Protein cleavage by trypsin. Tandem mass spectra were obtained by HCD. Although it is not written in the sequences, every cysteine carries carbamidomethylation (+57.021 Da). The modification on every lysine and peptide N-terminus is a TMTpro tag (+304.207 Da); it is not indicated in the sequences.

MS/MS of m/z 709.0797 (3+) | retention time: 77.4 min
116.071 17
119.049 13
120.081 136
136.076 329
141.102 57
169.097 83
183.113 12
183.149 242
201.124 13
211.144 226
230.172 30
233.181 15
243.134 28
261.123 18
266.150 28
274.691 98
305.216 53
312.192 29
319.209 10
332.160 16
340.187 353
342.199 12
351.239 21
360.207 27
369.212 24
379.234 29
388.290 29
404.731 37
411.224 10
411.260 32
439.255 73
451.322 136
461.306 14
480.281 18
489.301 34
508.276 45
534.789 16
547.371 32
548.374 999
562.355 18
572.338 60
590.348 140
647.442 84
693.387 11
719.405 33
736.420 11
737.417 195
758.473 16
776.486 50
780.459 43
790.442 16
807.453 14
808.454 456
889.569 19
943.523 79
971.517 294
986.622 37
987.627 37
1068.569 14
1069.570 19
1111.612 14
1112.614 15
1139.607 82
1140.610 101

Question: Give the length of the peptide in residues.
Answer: Peptide length = 14 residues.

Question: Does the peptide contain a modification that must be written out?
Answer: No, none.

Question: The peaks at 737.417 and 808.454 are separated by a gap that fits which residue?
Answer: Taking the difference yields 71.037, in agreement with alanine (A), residue mass 71.037.

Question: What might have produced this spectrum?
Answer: PSTFAYPAPLEVPK (0.99)

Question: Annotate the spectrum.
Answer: 120.081 = imm F, 136.076 = imm Y, 141.102 = internal PA-28, 169.097 = internal PA, 183.149 = internal PL-28, 211.144 = internal PL, 243.134 = internal LE, 261.123 = internal YP, 266.150 = internal PAP, 274.691 = y2^2+, 305.216 = cleaved tag, 332.160 = internal AYP, 340.187 = internal PLE, 379.234 = internal PAPL, 411.224 = internal APLE, 439.255 = internal PLEV, 451.322 = y1, 461.306 = a2, 489.301 = b2, 508.276 = internal PAPLE, 548.374 = y2, 562.355 = a3, 572.338 = b3-18, 590.348 = b3, 647.442 = y3, 719.405 = b4-18, 737.417 = b4, 758.473 = y4-18, 776.486 = y4, 780.459 = a5, 790.442 = b5-18, 808.454 = b5, 889.569 = y5, 943.523 = a6, 971.517 = b6, 986.622 = y6, 987.627 = y6 M+1, 1068.569 = b7, 1069.570 = b7 M+1, 1111.612 = a8, 1112.614 = a8 M+1, 1139.607 = b8, 1140.610 = b8 M+1

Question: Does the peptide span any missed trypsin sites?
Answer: No.

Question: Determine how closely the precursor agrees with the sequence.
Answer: The error is +2.7 ppm relative to the theoretical m/z of 709.0778.